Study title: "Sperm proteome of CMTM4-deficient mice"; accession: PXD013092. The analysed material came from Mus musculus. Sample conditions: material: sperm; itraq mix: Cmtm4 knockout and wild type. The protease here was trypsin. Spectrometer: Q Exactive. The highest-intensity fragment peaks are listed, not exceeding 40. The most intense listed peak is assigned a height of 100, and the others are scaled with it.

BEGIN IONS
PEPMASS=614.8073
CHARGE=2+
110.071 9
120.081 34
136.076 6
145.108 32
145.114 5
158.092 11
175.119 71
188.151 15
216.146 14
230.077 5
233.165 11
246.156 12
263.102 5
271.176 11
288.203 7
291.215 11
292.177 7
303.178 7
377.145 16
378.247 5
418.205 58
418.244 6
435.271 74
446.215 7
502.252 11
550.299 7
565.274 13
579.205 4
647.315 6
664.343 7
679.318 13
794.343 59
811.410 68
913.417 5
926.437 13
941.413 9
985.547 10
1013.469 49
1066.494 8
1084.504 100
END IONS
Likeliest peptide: (itraq4)-ASDFNDFIR (almost certain)
Mods: an iTRAQ 4-plex tag on the N-terminus; Monoisotopic mass: 1227.6006 Da; Explained intensity: 75%; Bond coverage: 8 of 8; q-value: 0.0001; Source protein: Outer dense fiber protein 2 (Odf2, A3KGW0); Location: 36-44; Species: Mus musculus; Measured neutral mass: 1227.600 Da; Order not shown by the fragments: none
Fragment ions:
y1 175.119
y2 288.203
y3 435.271
y4 550.299
y5 664.343
y6 811.410
y7 926.437
y8 1013.469
b1 216.146
b2 303.178
b3 418.205
b4 565.274
b5 679.318
b6 794.343
b7 941.413
y1-NH3 158.092
y2-NH3 271.176
y3-NH3 418.244
y5-NH3 647.315
a1 188.151
a7 913.417
internal ND 230.077
internal DF 263.102
internal DFN 377.145
imm(F) 120.081
intact tag 145.108